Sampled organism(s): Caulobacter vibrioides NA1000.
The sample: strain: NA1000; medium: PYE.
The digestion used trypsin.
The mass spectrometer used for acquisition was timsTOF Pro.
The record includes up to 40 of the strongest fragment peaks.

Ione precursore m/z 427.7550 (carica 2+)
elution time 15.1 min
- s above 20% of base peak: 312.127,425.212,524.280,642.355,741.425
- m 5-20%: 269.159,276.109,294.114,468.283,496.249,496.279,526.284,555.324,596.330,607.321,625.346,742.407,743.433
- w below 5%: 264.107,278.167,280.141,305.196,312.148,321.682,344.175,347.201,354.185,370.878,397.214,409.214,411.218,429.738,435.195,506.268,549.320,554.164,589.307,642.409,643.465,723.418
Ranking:
#1 LVSSHIAK, good, 95%
Chemical formula: C38H67N11O11; Precursor mass error: -7.8 ppm; Matched intensity: 63%; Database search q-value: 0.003; Protein match: NAD(P) transhydrogenase subunit alpha part 1 (CCNA_03414, A0A0H3CC88); Position in protein: 248-255; Species: Caulobacter vibrioides; Precursor neutral mass: 853.495 Da; Cleavage: one end was not made by the enzyme; Stretches of unproven order: S4-H5, I6-K8
Interpreted peaks: 269.159 = y5-H2O(2+); 278.167 = y5(2+); 312.127 = int(SSH); 321.682 = y6(2+); 425.212 = int(SSHI); 506.268 = b5-H2O; 524.280 = b5; 555.324 = y5; 642.355 = y6; 723.418 = y7-H2O; 741.425 = y7